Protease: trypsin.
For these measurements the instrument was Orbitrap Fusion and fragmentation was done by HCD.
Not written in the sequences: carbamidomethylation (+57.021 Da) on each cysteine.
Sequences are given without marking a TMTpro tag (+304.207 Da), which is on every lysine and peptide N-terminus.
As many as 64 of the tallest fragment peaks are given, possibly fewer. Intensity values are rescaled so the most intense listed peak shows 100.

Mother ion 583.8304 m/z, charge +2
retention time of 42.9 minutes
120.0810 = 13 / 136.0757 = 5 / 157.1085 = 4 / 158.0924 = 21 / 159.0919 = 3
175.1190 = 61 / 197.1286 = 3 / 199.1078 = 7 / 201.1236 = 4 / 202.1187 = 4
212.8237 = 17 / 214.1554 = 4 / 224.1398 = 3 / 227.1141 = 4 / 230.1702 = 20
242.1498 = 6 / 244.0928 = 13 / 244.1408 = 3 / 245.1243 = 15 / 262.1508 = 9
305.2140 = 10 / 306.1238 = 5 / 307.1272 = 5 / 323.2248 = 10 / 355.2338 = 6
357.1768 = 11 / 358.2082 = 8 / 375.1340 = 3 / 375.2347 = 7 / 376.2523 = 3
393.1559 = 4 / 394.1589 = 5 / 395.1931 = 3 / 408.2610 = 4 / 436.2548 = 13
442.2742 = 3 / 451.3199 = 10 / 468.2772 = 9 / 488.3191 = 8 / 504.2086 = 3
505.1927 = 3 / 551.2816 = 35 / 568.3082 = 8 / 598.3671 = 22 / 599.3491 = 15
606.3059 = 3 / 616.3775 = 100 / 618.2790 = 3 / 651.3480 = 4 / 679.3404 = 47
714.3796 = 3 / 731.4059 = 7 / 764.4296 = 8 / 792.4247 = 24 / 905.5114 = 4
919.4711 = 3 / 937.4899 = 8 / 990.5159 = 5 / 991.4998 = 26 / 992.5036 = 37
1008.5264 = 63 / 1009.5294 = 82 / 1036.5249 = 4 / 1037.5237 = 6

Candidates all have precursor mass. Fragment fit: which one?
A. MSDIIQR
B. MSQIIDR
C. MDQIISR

Selected: C, MDQIISR. b and y ions that find a matching peak: 3 for A, 5 for B and 11 for C.

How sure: 0.99
What each peak is:
| m/z | ion |
|---|---|
| 157.11 | y1-H2O |
| 158.09 | y1-NH3 |
| 175.12 | y1 |
| 201.12 | internal IS |
| 214.16 | internal QI-CO |
| 242.15 | internal QI |
| 244.09 | internal DQ |
| 244.14 | y2-H2O |
| 245.12 | y2-NH3 |
| 262.15 | y2 |
| 305.21 | whole tag |
| 355.23 | internal QII |
| 357.18 | internal DQI |
| 358.21 | y3-NH3 |
| 375.23 | y3 |
| 408.26 | a1 |
| 436.25 | b1 |
| 488.32 | y4 |
| 551.28 | b2 |
| 598.37 | y5-H2O |
| 599.35 | y5-NH3 |
| 616.38 | y5 |
| 651.35 | a3 |
| 679.34 | b3 |
| 714.38 | y6-NH3 |
| 731.41 | y6 |
| 764.43 | a4 |
| 792.42 | b4 |
| 905.51 | b5 |